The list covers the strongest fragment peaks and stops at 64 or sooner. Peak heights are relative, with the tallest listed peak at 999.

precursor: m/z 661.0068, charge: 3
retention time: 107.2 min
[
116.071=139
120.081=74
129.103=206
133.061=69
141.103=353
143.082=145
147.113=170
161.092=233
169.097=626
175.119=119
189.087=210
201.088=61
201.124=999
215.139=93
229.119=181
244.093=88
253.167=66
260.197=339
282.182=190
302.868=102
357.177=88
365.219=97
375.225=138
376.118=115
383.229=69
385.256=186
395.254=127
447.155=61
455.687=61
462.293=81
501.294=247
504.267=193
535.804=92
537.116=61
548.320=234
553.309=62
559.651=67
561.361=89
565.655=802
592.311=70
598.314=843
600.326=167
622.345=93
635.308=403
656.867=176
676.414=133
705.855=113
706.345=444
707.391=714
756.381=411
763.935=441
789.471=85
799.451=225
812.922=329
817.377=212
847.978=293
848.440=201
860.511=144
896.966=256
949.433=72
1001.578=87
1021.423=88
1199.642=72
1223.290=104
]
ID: STPAITLES[Phospho]PDIKYPLR
Match confidence: 99%
Modified residues: phosphorylation on S9
Molecular formula: C86H142N21O30P
Mass error: +0.8 ppm
Intensity explained: 46%
Cleavages seen: 11 of 16
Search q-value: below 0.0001
Neutral mass: 1979.999 Da
Fragment matches:
598.314 y15+++
707.391 y12-H3PO4++
763.935 y13-H3PO4++
756.381 y12++
812.922 y13++
847.978 y15-H3PO4++
896.966 y15++
501.294 y8++
548.320 y4
161.092 a2
799.451 y14-H3PO4++
189.087 b2
848.440 y14++
282.182 int. PAI
385.256 y3
656.867 y11-H3PO4++
600.326 y10-H3PO4++
676.414 y5
395.254 y6++
175.119 y1
705.855 y11++
535.804 y9-H3PO4++
357.177 b4
1001.578 y8
1199.642 y10-H3PO4
383.229 int. TPAI

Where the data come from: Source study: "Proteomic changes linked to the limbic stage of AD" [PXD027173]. The sample analysed here came from Homo sapiens. Experimental condition: material: brain tissue, entorhinal cortex; clinical group: Alzheimer's disease (Braak stage III-IV); extract: Fe(III)-IMAC phosphopeptide enrichment. Digested with trypsin. The spectra come from Q Exactive HF, and fragmentation was by HCD.